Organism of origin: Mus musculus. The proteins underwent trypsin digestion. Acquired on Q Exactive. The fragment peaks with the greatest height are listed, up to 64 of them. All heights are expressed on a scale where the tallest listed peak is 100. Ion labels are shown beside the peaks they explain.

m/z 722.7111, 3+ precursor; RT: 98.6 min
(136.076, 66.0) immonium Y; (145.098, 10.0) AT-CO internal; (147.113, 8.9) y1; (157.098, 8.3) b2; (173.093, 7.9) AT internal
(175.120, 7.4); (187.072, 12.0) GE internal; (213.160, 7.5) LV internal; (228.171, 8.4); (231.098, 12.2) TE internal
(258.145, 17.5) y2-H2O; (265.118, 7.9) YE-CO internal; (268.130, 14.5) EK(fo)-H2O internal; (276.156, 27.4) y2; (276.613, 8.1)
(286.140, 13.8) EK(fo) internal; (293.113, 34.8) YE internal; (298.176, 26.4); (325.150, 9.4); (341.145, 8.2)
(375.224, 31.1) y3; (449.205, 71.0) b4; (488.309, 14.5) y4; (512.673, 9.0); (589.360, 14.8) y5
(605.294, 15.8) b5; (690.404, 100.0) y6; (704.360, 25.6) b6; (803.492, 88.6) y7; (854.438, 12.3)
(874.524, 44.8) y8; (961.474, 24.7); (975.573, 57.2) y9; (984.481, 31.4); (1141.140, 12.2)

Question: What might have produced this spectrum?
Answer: GVYEK(fo)VGEATETALTTLVEK (good, 90%)

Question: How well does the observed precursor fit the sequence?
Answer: Compared with the calculated m/z (722.7107), the error amounts to +0.5 ppm.

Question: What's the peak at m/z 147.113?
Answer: The peak at m/z 147.113 is assigned to y1, which represents the last residue (K), charge 1+.

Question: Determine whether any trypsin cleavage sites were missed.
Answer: Count: 0.

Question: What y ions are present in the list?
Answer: y1, y2, y3, y4, y5, y6, y7, y8 and y9.